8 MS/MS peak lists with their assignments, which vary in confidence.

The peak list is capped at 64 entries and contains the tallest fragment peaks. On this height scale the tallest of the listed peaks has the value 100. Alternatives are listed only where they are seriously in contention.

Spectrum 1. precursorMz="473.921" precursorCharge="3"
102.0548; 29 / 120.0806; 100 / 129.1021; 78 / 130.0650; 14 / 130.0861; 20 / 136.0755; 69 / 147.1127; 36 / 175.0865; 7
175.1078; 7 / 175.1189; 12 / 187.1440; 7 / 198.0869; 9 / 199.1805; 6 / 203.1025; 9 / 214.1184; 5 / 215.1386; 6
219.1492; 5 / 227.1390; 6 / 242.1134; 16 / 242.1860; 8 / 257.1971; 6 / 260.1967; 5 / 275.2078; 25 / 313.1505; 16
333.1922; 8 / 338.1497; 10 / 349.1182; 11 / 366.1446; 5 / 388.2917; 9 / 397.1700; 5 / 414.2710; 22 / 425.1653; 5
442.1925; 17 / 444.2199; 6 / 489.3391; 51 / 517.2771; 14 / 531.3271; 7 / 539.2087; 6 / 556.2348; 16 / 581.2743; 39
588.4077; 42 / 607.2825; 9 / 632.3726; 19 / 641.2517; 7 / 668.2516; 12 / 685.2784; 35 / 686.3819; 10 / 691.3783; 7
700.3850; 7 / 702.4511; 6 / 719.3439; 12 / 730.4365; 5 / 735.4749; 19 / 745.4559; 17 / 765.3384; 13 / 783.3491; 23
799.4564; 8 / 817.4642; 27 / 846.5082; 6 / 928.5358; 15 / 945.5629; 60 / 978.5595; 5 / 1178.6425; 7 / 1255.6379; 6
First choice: (+26.02)-TNAENEFVTIKK
Conf.: 0.90
Bonds covered: 10 of 11; Source protein: Keratin, type II cytoskeletal 1 (KRT1, P04264); Location: 278-289
Identified fragments: 102.0548 (Imm-E) | 120.0806 (Imm-F) | 129.1021 (y1-H2O) | 130.0861 (y1-NH3) | 147.1127 (y1) | 187.1440 (internal TI-CO) | 214.1184 (a2) | 215.1386 (internal TI) | 242.1134 (b2) | 242.1860 (internal IK) | 257.1971 (y2-H2O) | 275.2078 (y2) | 313.1505 (b3) | 388.2917 (y3) | 425.1653 (b4-NH3) | 442.1925 (b4) | 489.3391 (y4) | 539.2087 (b5-NH3) | 556.2348 (b5) | 588.4077 (y5) | 668.2516 (b6-NH3) | 685.2784 (b6) | 735.4749 (y6) | 846.5082 (y7-H2O) | 978.5595 (y8) | 1178.6425 (y10) | 1255.6379 (b11-H2O)

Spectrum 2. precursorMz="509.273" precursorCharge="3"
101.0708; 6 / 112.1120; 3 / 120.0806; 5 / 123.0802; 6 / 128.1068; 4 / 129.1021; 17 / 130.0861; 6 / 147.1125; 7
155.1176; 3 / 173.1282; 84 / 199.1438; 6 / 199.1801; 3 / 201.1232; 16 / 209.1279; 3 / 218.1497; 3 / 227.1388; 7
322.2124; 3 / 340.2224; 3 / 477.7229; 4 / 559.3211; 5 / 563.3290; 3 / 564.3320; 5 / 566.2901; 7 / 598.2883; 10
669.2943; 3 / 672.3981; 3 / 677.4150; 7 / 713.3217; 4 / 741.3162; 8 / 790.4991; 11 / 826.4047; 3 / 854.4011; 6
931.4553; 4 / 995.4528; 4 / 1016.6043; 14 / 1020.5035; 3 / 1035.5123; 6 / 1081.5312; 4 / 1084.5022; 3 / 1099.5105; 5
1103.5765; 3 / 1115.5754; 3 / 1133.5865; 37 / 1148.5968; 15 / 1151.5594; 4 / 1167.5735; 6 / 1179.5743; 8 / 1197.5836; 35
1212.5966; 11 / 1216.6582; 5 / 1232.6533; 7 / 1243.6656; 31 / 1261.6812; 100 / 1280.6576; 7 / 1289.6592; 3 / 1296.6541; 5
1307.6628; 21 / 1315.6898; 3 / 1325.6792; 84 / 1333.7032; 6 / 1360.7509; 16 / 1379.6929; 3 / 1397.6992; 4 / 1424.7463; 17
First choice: TVLIM(+15.99)ELINNIAK plus a potassium ion in place of a proton (+37.956 Da), site not determined
Conf.: 0.90
Identified fragments: 129.1021 (y1-H2O) | 130.0861 (y1-NH3) | 147.1125 (y1) | 173.1282 (a2) | 201.1232 (b2) | 218.1497 (y2) | 559.3211 (y5) | 598.2883 (y10-NH3++) | 672.3981 (y6) | 713.3217 (a6) | 741.3162 (b6) | 826.4047 (a7) | 854.4011 (b7) | 1035.5123 (y9-CH4SO) | 1081.5312 (b9) | 1099.5105 (y9) | 1148.5968 (y10-CH4SO) | 1212.5966 (y10) | 1261.6812 (y11-CH4SO) | 1307.6628 (y11-H2O) | 1315.6898 (b12-CH4SO) | 1325.6792 (y11) | 1360.7509 (y12-CH4SO) | 1379.6929 (b12) | 1424.7463 (y12)

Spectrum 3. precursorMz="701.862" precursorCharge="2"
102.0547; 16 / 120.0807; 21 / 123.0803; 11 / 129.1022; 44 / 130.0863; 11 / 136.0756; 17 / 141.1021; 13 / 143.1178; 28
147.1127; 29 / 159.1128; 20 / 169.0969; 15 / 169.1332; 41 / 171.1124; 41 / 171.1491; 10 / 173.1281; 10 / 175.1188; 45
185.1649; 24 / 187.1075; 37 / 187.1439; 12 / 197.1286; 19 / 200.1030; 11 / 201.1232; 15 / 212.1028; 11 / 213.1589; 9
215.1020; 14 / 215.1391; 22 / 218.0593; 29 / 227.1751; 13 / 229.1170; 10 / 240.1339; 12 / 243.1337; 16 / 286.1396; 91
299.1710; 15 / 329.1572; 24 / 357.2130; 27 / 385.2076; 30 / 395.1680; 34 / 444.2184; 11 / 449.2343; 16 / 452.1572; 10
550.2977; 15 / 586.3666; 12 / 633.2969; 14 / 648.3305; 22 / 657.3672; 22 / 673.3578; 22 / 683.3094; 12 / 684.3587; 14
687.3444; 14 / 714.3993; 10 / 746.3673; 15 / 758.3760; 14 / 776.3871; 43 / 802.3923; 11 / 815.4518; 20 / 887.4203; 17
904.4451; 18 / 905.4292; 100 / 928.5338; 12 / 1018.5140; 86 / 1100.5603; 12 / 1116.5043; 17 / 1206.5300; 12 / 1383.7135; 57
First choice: GLDVIQ(+0.98)QAQSGTGK
Conf.: 0.98
Bonds covered: 8 of 13
Identified fragments: 129.1022 (y1-H2O) | 130.0863 (y1-NH3) | 143.1178 (a2) | 147.1127 (y1) | 171.1124 (b2) | 185.1649 (internal VI-CO) | 187.1075 (y2-NH3) | 200.1030 (internal QA) | 201.1232 (internal LD-CO) | 213.1589 (internal VI) | 215.1020 (internal DV) | 215.1391 (internal IQ(+0.98)-CO) | 229.1170 (internal LD) | 243.1337 (internal IQ(+0.98)) | 286.1396 (b3) | 357.2130 (a4) | 385.2076 (b4) | 444.2184 (y9-H2O++) | 449.2343 (y5) | 648.3305 (y7) | 758.3760 (y8-H2O) | 776.3871 (y8) | 887.4203 (y9-H2O) | 905.4292 (y9) | 1018.5140 (y10) | 1100.5603 (y11-NH3)

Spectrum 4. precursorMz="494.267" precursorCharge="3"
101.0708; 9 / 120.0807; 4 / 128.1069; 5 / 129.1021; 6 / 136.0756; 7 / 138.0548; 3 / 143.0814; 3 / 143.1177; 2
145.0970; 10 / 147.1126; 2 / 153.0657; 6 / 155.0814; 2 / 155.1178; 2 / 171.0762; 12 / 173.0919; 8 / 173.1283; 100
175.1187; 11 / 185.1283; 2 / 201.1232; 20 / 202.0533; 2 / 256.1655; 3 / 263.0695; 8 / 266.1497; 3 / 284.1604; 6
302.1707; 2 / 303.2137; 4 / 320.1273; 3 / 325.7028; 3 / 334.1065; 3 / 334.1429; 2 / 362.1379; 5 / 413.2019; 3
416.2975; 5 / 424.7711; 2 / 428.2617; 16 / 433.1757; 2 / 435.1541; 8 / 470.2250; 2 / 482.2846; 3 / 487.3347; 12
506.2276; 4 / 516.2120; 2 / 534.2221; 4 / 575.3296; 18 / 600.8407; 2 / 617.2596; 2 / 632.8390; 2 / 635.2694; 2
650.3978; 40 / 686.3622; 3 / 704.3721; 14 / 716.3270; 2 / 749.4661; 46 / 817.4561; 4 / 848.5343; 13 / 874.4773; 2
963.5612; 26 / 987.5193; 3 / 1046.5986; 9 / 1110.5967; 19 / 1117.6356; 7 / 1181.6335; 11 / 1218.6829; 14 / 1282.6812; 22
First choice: not identified

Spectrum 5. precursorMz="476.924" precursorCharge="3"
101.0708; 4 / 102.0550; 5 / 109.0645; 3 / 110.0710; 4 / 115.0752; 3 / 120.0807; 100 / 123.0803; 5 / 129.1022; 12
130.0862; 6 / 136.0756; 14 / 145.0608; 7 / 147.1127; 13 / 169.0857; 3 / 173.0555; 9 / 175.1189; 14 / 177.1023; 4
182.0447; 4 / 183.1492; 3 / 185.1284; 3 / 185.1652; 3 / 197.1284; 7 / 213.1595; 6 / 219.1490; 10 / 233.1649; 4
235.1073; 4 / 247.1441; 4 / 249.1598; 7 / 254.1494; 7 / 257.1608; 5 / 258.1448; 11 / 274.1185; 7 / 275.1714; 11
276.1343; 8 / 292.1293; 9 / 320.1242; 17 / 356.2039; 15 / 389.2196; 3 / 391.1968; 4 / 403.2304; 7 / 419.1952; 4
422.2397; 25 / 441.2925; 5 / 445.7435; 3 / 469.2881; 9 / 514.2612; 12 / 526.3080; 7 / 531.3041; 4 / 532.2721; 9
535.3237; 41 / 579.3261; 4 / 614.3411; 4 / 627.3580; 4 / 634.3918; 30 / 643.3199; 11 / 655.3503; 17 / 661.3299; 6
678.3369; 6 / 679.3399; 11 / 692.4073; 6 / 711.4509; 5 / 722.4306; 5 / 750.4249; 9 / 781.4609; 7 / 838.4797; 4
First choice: unidentified

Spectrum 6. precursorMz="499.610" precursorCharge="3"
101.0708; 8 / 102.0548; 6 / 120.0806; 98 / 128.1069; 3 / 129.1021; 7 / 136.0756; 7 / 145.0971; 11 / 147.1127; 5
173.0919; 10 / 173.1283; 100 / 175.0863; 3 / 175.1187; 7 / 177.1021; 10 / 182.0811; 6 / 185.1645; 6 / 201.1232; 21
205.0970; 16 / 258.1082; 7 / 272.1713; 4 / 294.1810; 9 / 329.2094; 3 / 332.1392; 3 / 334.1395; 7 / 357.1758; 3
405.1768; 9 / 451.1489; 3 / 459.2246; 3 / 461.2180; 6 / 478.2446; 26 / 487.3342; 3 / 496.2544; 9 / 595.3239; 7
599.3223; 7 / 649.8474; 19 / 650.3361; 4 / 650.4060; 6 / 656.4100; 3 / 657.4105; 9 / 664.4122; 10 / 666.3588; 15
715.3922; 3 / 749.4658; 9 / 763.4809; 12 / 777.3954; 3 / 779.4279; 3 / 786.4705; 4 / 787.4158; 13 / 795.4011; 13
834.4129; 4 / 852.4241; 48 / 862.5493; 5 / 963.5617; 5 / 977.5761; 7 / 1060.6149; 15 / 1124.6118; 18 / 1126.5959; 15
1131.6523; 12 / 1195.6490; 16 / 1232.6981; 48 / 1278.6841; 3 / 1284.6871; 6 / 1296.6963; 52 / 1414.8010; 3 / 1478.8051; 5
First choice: no peptide assigned

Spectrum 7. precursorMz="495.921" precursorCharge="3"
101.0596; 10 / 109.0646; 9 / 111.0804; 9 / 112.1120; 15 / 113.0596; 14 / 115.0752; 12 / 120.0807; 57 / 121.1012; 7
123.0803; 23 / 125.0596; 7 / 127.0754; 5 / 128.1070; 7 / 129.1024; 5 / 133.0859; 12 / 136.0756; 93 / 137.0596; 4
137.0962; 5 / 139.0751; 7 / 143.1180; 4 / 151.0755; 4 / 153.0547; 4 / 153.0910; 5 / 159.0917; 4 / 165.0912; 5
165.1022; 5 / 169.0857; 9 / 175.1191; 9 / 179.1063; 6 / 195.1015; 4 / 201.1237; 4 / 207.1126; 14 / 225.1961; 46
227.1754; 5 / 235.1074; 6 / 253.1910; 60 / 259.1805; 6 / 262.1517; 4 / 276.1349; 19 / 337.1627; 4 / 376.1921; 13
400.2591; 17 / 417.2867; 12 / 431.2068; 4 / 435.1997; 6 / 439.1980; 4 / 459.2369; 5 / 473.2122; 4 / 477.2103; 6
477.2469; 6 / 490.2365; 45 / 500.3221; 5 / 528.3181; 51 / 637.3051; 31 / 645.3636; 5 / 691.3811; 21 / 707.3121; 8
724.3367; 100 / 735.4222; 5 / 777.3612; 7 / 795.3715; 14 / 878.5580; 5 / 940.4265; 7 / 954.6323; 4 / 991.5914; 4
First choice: (+26.02)-LIFQYASFNNSR
Conf.: 0.90
Bonds covered: 10 of 11
Identified fragments: 112.1120 (a1) | 120.0807 (Imm-F) | 136.0756 (Imm-Y) | 175.1191 (y1) | 207.1126 (internal YA-CO) | 225.1961 (a2) | 235.1074 (internal YA) | 253.1910 (b2) | 262.1517 (y2) | 276.1349 (internal FQ) | 376.1921 (y3) | 400.2591 (b3) | 439.1980 (internal FQY) | 473.2122 (y4-NH3) | 490.2365 (y4) | 500.3221 (a4) | 528.3181 (b4) | 637.3051 (y5) | 691.3811 (b5) | 707.3121 (y6-NH3) | 724.3367 (y6) | 777.3612 (y7-H2O) | 795.3715 (y7) | 940.4265 (y8-H2O)

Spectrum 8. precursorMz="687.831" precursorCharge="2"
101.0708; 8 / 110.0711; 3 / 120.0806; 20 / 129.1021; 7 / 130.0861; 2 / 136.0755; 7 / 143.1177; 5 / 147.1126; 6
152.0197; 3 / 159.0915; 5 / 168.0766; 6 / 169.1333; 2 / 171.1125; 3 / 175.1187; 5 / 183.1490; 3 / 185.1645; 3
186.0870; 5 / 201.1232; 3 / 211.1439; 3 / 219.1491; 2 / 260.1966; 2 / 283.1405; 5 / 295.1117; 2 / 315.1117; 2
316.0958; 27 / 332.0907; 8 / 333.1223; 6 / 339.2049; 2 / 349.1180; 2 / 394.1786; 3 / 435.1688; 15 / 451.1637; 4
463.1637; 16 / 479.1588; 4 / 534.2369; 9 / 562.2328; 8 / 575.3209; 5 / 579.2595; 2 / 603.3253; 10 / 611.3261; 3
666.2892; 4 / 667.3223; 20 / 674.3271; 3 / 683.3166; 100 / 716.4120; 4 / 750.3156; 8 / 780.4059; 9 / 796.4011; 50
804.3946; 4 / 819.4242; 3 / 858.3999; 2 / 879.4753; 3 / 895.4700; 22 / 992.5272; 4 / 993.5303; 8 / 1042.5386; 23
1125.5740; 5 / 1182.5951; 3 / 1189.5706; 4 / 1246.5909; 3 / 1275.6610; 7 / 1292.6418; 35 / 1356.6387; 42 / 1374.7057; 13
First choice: QGM(+15.99)FVIPFM(+31.99)TR
Conf.: 0.90
Bonds covered: 7 of 10; Source protein: Photosystem II CP47 reaction center protein (psbB, Q3C1K3); Location: 58-68
Identified fragments: 101.0708 (a1) | 120.0806 (Imm-F) | 168.0766 (b2-H2O) | 175.1187 (y1) | 183.1490 (internal IP-CO) | 186.0870 (b2) | 211.1439 (internal IP) | 295.1117 (internal M(+15.99)F) | 315.1117 (b3-H2O) | 316.0958 (b3-NH3) | 333.1223 (b3) | 394.1786 (internal M(+15.99)FV) | 463.1637 (b4-NH3) | 562.2328 (b5-NH3) | 579.2595 (b5) | 666.2892 (y5-NH3) | 674.3271 (b6-H2O) | 683.3166 (y5) | 796.4011 (y6) | 895.4700 (y7) | 1042.5386 (y8) | 1125.5740 (y9-CH4SO) | 1182.5951 (y10-CH4SO) | 1189.5706 (y9) | 1246.5909 (y10)

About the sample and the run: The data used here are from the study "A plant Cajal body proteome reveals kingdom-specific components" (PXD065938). The sample originates from Nicotiana benthamiana. Peptides were produced with trypsin as the protease. The peak lists were processed by MaxQuant, which moves fragments of known charge to their 1+ m/z.